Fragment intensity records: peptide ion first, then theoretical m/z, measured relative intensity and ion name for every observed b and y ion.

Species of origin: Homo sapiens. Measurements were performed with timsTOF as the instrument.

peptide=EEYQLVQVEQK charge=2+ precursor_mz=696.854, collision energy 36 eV
259.092	64.3 = b2
275.171	9.1 = y2
404.214	39.1 = y3
422.156	14.1 = b3
503.282	21.2 = y4
550.214	41.4 = b4
631.341	54.3 = y5
663.298	17.2 = b5
730.409	100.0 = y6
762.367	20.1 = b6
843.493	28.0 = y7
890.425	14.3 = b7
971.552	25.3 = y8
989.494	8.7 = b8
1118.536	9.4 = b9
1134.615	10.8 = y9
1263.658	4.4 = y10

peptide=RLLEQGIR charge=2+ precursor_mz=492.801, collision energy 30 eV
383.277	35.1 = b3
473.283	39.3 = y4
512.319	100.0 = b4
602.326	43.5 = y5
640.378	28.6 = b5
697.399	25.6 = b6
715.410	40.5 = y6
810.483	54.8 = b7
828.494	39.3 = y7

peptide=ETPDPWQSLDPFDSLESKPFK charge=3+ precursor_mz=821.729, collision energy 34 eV
231.098	27.6 = b2
391.234	50.8 = y3
443.177	39.5 = b4
468.263	69.7 = y8++
519.329	30.3 = y4
525.777	40.6 = y9++
540.230	74.6 = b5
606.361	37.3 = y5
647.838	47.6 = y11++
705.351	27.0 = y12++
735.404	20.0 = y6
761.893	58.9 = y13++
805.409	61.1 = y14++
848.488	55.7 = y7
854.368	18.4 = b7
869.438	38.4 = y15++
935.520	37.3 = y8
962.478	45.9 = y16++
1011.004	100.0 = y17++
1050.547	40.6 = y9
1054.484	26.5 = b9
1068.518	53.5 = y18++
1117.044	31.9 = y19++
1169.511	15.7 = b10
1294.668	15.7 = y11
1609.811	17.3 = y14

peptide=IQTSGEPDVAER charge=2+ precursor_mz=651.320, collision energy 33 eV
242.150	42.7 = b2
304.162	90.8 = y2
343.198	24.9 = b3
375.199	20.5 = y3
474.267	22.7 = y4
616.294	30.3 = b6
686.347	52.4 = y6
815.389	31.3 = y7
872.411	20.0 = y8
927.442	24.3 = b9
959.443	51.4 = y9
998.479	30.3 = b10
1060.491	100.0 = y10

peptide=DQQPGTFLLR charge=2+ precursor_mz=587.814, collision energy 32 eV
244.093	25.1 = b2
372.151	17.4 = b3
401.287	14.0 = y3
526.226	16.1 = b5
548.355	28.8 = y4
649.403	18.2 = y5
706.425	11.6 = y6
803.477	100.0 = y7
931.536	12.0 = y8

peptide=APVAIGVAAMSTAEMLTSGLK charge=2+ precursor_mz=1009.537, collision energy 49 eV
268.166	46.0 = b3
339.203	66.1 = b4
452.287	35.6 = b5
505.298	21.8 = y5
509.308	100.0 = b6
608.377	74.7 = b7
618.382	28.7 = y6
679.414	40.2 = b8
750.451	77.6 = b9
878.465	30.5 = y8
881.491	30.5 = b10
949.502	14.4 = y9
968.523	34.5 = b11
1050.550	45.4 = y10
1137.582	27.6 = y11
1140.608	23.0 = b13
1268.622	19.0 = y12
1269.651	25.3 = b14
1410.697	37.4 = y14
1566.787	29.9 = y16
1679.871	17.8 = y17

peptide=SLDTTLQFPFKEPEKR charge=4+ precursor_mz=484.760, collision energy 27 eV
303.214	85.3 = y2
316.150	48.1 = b3
467.261	65.4 = y7++
515.788	94.2 = y8++
518.246	21.8 = b5
529.309	45.5 = y4
589.322	100.0 = y9++
631.330	22.4 = b6
653.351	38.5 = y10++
658.352	51.9 = y5
704.361	30.1 = b12++
709.893	55.1 = y11++
759.388	30.1 = b7
760.417	64.1 = y12++
786.447	56.4 = y6
933.515	20.5 = y7
1030.568	50.6 = y8

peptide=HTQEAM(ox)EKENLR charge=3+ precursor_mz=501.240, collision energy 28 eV
402.246	80.5 = y3
468.234	91.0 = y7++
496.215	86.5 = b4
531.289	100.0 = y4
568.274	63.9 = y9++
632.304	47.4 = y10++
659.383	26.3 = y5
682.827	82.7 = y11++
788.426	20.3 = y6

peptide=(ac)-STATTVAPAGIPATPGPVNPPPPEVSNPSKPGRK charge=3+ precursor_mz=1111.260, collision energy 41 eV
403.182	83.7 = b4
457.288	82.2 = y4
603.298	45.9 = b6
674.336	27.4 = b7
771.388	48.9 = b8
1012.531	38.5 = b11
1109.584	66.7 = b12
1160.624	100.0 = y23++
1245.677	88.1 = y25++
1329.722	45.9 = y27++
1365.240	75.5 = y28++

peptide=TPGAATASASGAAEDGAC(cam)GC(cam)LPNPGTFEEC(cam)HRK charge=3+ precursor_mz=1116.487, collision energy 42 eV
327.166	100.0 = b4
570.288	42.1 = b7
600.303	36.8 = y4
657.320	44.2 = b8
736.341	81.1 = y12++
1045.454	98.9 = y18++
1203.007	77.9 = y21++
1389.587	49.5 = y26++

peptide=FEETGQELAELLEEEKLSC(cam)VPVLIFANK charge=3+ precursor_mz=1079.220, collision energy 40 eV
277.118	55.6 = b2
332.193	32.4 = y3
406.161	66.2 = b3
479.261	51.0 = y4
507.209	29.8 = b4
692.289	25.8 = b6
821.331	55.0 = b7
873.977	80.8 = y15++
901.551	48.3 = y8
934.415	39.7 = b8
938.498	64.3 = y16++
995.040	51.0 = y17++
1000.619	25.8 = y9
1051.582	70.8 = y18++
1116.103	100.0 = y19++
1151.622	58.9 = y20++
1160.650	32.4 = y10
1208.164	55.0 = y21++
1247.579	44.4 = b11
1247.682	34.4 = y11
1272.685	31.8 = y22++
1365.225	38.4 = y24++
1415.749	34.4 = y25++
1618.748	11.9 = b14

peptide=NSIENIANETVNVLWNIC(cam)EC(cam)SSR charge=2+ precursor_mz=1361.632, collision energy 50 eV
315.166	100.0 = b3
798.287	34.9 = y6
911.371	68.6 = y7
1025.414	36.0 = y8
1185.575	38.4 = b11
1537.689	45.3 = y12

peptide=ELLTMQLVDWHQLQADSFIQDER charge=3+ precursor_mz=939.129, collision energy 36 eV
304.162	61.3 = y2
356.218	39.6 = b3
457.266	36.5 = b4
547.247	30.2 = y4
588.306	22.5 = b5
660.331	26.1 = y5
716.365	52.7 = b6
793.882	31.1 = y13++
804.416	41.4 = b13++
807.400	25.2 = y6
829.449	36.0 = b7
868.445	37.4 = b14++
886.921	32.0 = y14++
894.432	13.1 = y7
903.964	27.5 = b15++
928.517	31.1 = b8
944.435	100.0 = y15++
961.477	28.4 = b16++
993.969	50.9 = y16++
1004.993	27.0 = b17++
1009.458	26.1 = y8
1050.511	54.1 = y17++
1080.496	14.0 = y9
1114.540	44.1 = y18++
1180.060	45.9 = y19++
1208.554	19.8 = y10
1229.623	23.4 = b10
1230.584	61.3 = y20++
1287.126	36.0 = y21++